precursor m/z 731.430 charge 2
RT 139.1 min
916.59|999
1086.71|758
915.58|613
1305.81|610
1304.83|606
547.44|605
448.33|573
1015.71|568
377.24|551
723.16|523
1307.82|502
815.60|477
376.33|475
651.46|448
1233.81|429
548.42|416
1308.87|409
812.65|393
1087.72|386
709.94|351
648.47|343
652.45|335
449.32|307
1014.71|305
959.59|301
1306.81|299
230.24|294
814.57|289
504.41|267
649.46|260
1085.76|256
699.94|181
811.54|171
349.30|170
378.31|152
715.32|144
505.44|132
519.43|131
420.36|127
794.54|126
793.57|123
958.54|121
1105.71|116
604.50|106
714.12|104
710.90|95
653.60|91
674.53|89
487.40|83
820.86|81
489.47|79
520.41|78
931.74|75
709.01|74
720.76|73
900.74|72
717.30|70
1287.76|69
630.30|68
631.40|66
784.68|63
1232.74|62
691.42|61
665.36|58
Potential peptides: {"(+229.16)-FAVTYFQK(+229.16)": 0.99}
Mods: a TMT 6/10/11-plex tag on the N-terminus and a TMT 6/10/11-plex tag on K8; Elemental formula: C66[13C]8H110N12[15N]2O16; Theoretical neutral mass: 1460.8433 Da; Share of listed intensity explained: 41%; Source protein: Unconventional myosin-VIIb (MYO7B, Q6PIF6); Location: 976-983; Neutral mass: 1460.845 Da
Fragment matches:
ion	m/z
a_1	349.30
y_1	376.33
b_1	377.24
b_1 iso1	378.31
a_2	420.36
b_2	448.33
y_2-NH3	487.40
y_2	504.41
a_3	519.43
b_3	547.44
b_4-H2O	630.30
b_4	648.47
y_3	651.46
b_5-H2O	793.57
b_5	811.54
y_4	814.57
y_5	915.58
b_6	958.54
y_6	1014.71
y_7	1085.76
b_7	1086.71
b_7 iso1	1087.72

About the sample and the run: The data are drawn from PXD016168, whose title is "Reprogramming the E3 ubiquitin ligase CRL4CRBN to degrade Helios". Material from Homo sapiens was analysed. Sample conditions: run type: fraction series; strain: Jurkat; material: cells; health: T-cell acute lymphoblastic leukemia cell line; time: 4 hours; tmt channels: vehicle (DMSO) x3, ALV1 1 µM, ALV2 1 µM; fraction: 16. The protease here was trypsin. Acquisition details: instrument Orbitrap Fusion Lumos, fragmentation CID. Fragments were measured at unit resolution, so match them within 0.5 m/z.